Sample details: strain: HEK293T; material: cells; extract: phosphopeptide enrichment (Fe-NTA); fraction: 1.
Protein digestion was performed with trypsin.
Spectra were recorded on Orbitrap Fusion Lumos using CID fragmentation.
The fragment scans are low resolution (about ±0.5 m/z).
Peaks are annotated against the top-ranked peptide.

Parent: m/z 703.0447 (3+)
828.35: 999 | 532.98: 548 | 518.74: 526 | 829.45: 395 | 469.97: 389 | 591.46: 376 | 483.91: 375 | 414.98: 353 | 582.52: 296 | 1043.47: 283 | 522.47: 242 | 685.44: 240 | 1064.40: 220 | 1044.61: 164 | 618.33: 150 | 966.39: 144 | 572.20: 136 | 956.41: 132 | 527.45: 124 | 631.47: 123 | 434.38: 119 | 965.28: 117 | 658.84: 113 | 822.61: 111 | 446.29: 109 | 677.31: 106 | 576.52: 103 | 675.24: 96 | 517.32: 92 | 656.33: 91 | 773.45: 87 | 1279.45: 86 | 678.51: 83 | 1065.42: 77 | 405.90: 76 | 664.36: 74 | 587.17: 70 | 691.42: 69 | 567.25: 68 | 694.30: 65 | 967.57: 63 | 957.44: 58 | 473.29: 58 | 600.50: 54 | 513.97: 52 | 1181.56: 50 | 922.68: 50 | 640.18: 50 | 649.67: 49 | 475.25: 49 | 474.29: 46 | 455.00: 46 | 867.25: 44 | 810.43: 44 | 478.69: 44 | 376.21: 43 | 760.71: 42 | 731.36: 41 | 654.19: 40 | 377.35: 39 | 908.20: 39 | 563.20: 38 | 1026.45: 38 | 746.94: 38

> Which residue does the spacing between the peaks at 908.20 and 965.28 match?
A gap of 57.08 fits glycine (G), residue mass 57.02.

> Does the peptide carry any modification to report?
Yes: a TMT 6/10/11-plex tag on the N-terminus and phosphorylation on S4.

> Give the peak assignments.
414.98: y8++
446.29: y4+ or a2+
478.69: y9++
517.32: y5+
522.47: y10++
527.45: b9-H3PO4++
567.25: b9-H2O++
572.20: y11++
576.52: b9++
587.17: b3+
591.46: b10-H3PO4++ or y12-H2O++
618.33: y6+
631.47: b10-H2O++
656.33: b4-H3PO4+
677.31: y14++
731.36: y7+
746.94: b13-H3PO4++
760.71: y15++
828.35: y8+
829.45: y8+ isotope
908.20: b6+
956.41: y9+
957.44: y9+ isotope
965.28: b7+
966.39: b8-H3PO4+
967.57: b8-H3PO4+ isotope
1026.45: y10-NH3+
1043.47: y10+
1044.61: y10+ isotope
1064.40: b8+
1065.42: b8+ isotope
1279.45: b10+

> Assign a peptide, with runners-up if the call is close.
#1 [TMT6plex]-MLLS[Phospho]PGGVSQPLTASLAR (confident)